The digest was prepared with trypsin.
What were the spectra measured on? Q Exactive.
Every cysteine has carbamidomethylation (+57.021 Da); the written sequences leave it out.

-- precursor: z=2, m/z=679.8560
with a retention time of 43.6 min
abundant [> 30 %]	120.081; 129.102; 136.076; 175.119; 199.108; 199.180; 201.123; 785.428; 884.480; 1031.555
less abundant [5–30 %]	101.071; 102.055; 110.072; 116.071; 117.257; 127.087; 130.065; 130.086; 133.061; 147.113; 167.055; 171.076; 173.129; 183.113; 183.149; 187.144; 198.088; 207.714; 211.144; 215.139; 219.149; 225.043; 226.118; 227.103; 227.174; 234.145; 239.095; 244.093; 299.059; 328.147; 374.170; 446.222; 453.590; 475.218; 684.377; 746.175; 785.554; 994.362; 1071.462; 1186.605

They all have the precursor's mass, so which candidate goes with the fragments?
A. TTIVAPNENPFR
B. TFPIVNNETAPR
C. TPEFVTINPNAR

Answer: C
Per candidate, the matched b and y ions number 1 for A, 1 for B and 8 for C.

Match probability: 0.99
Fragment annotation:
* 102.06 = imm(E)
* 120.08 = imm(F)
* 175.12 = y(1)
* 199.11 = b(2)
* 328.15 = b(3)
* 374.17 = internal PEF
* 475.22 = b(4)
* 684.38 = y(6)
* 785.43 = y(7)
* 884.48 = y(8)
* 1031.56 = y(9)